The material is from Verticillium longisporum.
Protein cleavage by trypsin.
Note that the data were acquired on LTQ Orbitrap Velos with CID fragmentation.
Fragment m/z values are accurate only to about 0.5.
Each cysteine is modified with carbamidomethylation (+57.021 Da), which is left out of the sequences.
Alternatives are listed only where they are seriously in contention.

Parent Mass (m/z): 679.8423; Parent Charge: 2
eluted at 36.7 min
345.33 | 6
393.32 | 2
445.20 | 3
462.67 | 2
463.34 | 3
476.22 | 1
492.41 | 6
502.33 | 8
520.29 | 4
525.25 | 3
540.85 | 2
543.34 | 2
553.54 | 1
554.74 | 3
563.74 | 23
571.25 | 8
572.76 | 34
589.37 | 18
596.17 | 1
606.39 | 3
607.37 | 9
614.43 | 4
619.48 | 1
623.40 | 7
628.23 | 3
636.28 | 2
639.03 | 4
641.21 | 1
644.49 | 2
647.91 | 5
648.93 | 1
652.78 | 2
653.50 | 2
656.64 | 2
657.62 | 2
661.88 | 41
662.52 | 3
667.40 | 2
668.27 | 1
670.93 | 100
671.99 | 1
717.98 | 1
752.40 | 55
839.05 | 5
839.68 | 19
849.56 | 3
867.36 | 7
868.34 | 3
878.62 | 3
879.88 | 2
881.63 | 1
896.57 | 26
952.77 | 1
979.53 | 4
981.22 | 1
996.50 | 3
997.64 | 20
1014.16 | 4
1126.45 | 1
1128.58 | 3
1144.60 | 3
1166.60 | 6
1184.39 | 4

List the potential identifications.
LTM[Oxidation]TGSPYFGLR [almost certain]

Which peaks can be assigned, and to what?
345.33 y3; 445.20 b4-H2O; 463.34 b4; 502.33 b5-H2O; 520.29 b5; 563.74 y10-H2O 2+; 572.76 y10 2+; 589.37 b6-H2O; 607.37 b6; 623.40 y11 2+; 670.93 precursor-H2O 2+; 752.40 y6; 839.68 y7; 849.56 b8-H2O; 867.36 b8; 868.34 b8 13C; 878.62 y8-H2O; 896.57 y8; 979.53 y9-H2O; 996.50 b9-H2O; 997.64 y9; 1144.60 y10; 1166.60 b11-H2O

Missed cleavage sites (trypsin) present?
Zero.

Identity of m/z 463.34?
The m/z 463.34 peak is b4, meaning the first 4 residues (LTMT), charge 1+.